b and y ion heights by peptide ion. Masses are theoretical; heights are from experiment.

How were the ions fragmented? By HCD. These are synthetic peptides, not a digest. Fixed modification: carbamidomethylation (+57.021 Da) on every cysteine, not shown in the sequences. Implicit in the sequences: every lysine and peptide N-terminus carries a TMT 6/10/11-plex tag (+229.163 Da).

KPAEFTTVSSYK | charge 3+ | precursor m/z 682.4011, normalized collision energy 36
270.17	10	y2++
294.22	170	b1++
342.74	30	b2++
376.28	460	y1
378.26	80	b3++
442.78	529	b4++
516.32	300	b5++
539.34	320	y2
566.84	340	b6++
587.43	350	b1
617.37	370	b7++
626.37	430	y3
666.90	90	b8++
710.42	70	b9++
713.40	999	y4
755.52	20	b3
812.47	310	y5
884.56	110	b4
913.52	230	y6
1014.57	110	y7
1031.63	60	b5
1132.68	30	b6
1161.64	60	y8
1233.72	30	b7
1290.68	20	y9
1458.77	40	y11

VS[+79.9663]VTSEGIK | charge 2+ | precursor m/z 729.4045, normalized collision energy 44
329.24	599	b1
376.28	999	y1
489.36	160	y2
496.24	20	b2
546.38	519	y3
675.42	160	y4
762.46	190	y5
863.50	160	y6
962.57	40	y7

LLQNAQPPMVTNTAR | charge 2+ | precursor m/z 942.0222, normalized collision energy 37
175.12	410	y1
246.16	170	y2
343.25	819	b1
347.20	30	y3
456.34	430	b2
461.25	50	y4
562.29	60	y5
584.40	400	b3
698.44	410	b4
769.48	390	b5
889.46	130	y8
897.54	739	b6
986.51	999	y9
1114.57	140	y10
1185.60	200	y11
1299.65	230	y12
1427.71	170	y13
1540.79	200	y14

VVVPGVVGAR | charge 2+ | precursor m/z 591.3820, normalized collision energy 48
175.12	669	y1
246.16	50	y2
303.18	100	y3
328.20	10	y7++
329.24	999	b1
402.25	70	y4
428.31	709	b2
501.31	20	y5
527.38	400	b3
558.34	30	y6
624.43	10	b4
655.39	210	y7
681.45	200	b5
754.46	50	y8
780.52	50	b6
853.53	80	y9

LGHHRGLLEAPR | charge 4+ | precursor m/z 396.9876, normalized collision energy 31
136.59	160	y2++
172.11	40	y3++
175.12	490	y1
269.17	130	b3++
272.17	779	y2
277.50	130	b5+++
293.17	20	y5++
296.51	290	b6+++
334.20	400	b7+++
337.70	30	b4++
343.21	809	y3
343.25	150	b1
350.21	180	y9+++
371.90	150	b8+++
395.89	90	y10+++
400.28	689	b2
414.91	210	b9+++
415.75	90	b5++
438.59	50	b10+++
444.26	310	b6++
456.27	160	y8++
472.25	839	y4
500.80	999	b7++
524.80	739	y9++
537.33	190	b3
557.35	400	b8++
585.34	130	y5
593.33	20	y10++
621.87	340	b9++
657.39	20	b10++
674.39	20	b4
698.42	20	y6
755.44	70	y7

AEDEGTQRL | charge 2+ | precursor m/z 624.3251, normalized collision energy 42
132.10	40	y1
288.20	70	y2
301.21	220	b1
416.26	60	y3
430.25	230	b2
517.31	20	y4
545.28	999	b3
558.78	150	b8++
574.33	320	y5
674.32	330	b4
703.37	549	y6
731.34	380	b5
818.40	100	y7
832.39	210	b6
947.44	80	y8
960.45	130	b7

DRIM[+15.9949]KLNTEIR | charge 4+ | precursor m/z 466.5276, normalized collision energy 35
175.12	440	y1
251.15	150	b2++
288.20	999	y2
345.20	100	b1
368.23	10	y7+++
373.56	20	b5+++
411.26	20	b6+++
417.25	60	y3
449.27	70	b7+++
482.95	90	b8+++
506.97	20	y10+++
518.29	140	y4
525.97	480	b9+++
551.84	120	y7++
563.66	80	b10+++
625.36	10	y8++
632.34	110	y5
745.42	60	y6
788.45	10	b9++

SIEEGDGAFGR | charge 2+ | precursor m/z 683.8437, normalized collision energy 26
175.12	90	y1
232.14	30	y2
317.20	110	b1
379.21	20	y3
430.29	90	b2
450.25	10	y4
507.27	999	y5
559.33	160	b3
679.32	180	y7
688.37	170	b4
745.39	20	b5
808.36	130	y8
860.42	859	b6
917.44	60	b7
937.40	100	y9
988.48	180	b8
1050.49	90	y10
1135.55	80	b9
1192.57	80	b10

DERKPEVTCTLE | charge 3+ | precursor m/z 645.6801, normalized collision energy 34
148.06	768	y1
261.14	475	y2
315.67	73	b3++
345.20	999	b1
362.19	12	y3
474.24	85	b2
494.30	207	b4++
522.22	12	y4
542.83	12	b5++
607.35	378	b6++
630.34	98	b3
656.88	171	b7++
707.41	171	b8++
731.40	61	y10++
787.42	329	b9++
795.92	317	y11++
837.95	378	b10++
894.49	73	b11++

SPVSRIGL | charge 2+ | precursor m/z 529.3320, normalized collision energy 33
132.10	70	y1
189.12	320	y2
302.21	100	y3
317.20	999	b1
371.23	30	y7++
378.73	699	b5++
414.26	50	b2
435.27	120	b6++
463.78	180	b7++
513.32	509	b3
545.34	50	y5
600.36	100	b4
644.41	40	y6
741.46	989	y7

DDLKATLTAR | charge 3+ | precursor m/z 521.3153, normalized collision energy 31
175.12	420	y1
246.16	20	y2
345.20	110	b1
347.20	20	y3
460.22	519	b2
465.79	150	b4++
495.32	60	y7++
501.31	180	b5++
551.86	999	y8++
561.34	40	y5
573.31	20	b3
608.37	310	b7++
609.37	250	y9++
632.37	60	y6
658.89	420	b8++
694.41	430	b9++